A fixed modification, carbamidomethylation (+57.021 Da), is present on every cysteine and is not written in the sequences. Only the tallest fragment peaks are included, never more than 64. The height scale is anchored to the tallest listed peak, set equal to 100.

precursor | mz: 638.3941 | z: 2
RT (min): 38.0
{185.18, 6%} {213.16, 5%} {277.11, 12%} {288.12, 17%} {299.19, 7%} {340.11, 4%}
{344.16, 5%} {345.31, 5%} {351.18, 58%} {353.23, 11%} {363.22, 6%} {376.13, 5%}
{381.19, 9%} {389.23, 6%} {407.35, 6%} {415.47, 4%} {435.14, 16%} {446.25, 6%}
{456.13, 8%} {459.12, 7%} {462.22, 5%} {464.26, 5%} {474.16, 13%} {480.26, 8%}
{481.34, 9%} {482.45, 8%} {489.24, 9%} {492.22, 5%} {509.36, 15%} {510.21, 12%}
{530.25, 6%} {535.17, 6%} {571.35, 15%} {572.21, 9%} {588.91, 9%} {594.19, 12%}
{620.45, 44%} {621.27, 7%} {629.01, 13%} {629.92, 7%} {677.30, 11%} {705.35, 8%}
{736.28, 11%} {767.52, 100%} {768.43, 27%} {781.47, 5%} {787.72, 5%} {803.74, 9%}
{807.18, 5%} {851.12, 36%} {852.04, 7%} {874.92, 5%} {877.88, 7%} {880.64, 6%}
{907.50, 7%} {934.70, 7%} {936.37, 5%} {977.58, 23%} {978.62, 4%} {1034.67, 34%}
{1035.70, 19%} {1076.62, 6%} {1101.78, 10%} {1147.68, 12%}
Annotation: 767.52 y7, 1034.67 y10, 768.43 y7 13C, 977.58 y9, 1035.70 y10 13C, 509.36 b5, 571.35 y5, 474.16 y4, 1147.68 y11, 353.23 b7(2+), 1101.78 b11, 489.24 y9(2+), 481.34 a5, 705.35 b7, 299.19 b3, 880.64 y8, 492.22 b5-NH3, 978.62 y9 13C
Candidate: KLGPIPVPVAER (0.99)
PTMs: none
Molecular formula: C59H102N16O15
Calculated monoisotopic mass: 1274.7711 Da
Error: +2.0 ppm
Share of listed intensity explained: 42%
Backbone bonds with an ion: 8 of 11
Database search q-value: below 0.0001
Observed mass: 1274.774 Da

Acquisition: The sample is from Cutibacterium granulosum DSM 20700. The proteins were cleaved with trypsin. MS/MS on Orbitrap Fusion Lumos, fragmentation by CID. Fragments were measured at unit resolution, so match them within 0.5 m/z.